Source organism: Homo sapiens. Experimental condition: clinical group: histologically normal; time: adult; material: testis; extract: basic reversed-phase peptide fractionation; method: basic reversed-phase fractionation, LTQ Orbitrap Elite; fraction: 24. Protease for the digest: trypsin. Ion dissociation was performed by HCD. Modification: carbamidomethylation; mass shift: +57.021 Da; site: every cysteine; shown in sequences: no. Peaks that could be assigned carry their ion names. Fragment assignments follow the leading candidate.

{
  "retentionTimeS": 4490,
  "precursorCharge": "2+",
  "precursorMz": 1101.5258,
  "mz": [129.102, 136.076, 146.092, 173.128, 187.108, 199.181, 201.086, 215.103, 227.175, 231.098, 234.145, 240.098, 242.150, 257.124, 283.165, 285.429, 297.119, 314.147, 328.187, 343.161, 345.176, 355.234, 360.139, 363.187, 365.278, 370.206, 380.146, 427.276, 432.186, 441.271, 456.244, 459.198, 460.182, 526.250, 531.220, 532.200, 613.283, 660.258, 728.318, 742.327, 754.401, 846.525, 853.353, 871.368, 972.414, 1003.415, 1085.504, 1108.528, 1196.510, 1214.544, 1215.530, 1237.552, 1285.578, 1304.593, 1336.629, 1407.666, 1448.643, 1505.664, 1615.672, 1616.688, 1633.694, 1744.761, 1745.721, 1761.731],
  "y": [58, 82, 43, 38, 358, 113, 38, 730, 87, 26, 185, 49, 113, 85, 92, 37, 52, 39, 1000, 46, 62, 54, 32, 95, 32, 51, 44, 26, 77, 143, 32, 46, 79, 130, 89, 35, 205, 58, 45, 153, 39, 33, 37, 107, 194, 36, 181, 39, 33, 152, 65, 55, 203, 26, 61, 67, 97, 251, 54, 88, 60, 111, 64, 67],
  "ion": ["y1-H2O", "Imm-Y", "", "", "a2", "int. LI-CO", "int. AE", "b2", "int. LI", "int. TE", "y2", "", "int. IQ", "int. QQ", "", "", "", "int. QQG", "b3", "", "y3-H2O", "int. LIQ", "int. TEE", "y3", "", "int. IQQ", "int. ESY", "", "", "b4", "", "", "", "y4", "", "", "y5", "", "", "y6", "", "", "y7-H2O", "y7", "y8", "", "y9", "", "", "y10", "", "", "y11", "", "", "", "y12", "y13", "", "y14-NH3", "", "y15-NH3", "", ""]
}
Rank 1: DVLIQQGYAELTEESYESK (confidence 0.99)
Modifications: none
Formula: C96H148N22O37
Precursor error: -0.2 ppm
Bonds covered: 15 of 18
Organism: Homo sapiens
Stretches of unproven order: D1-V2, S18-K19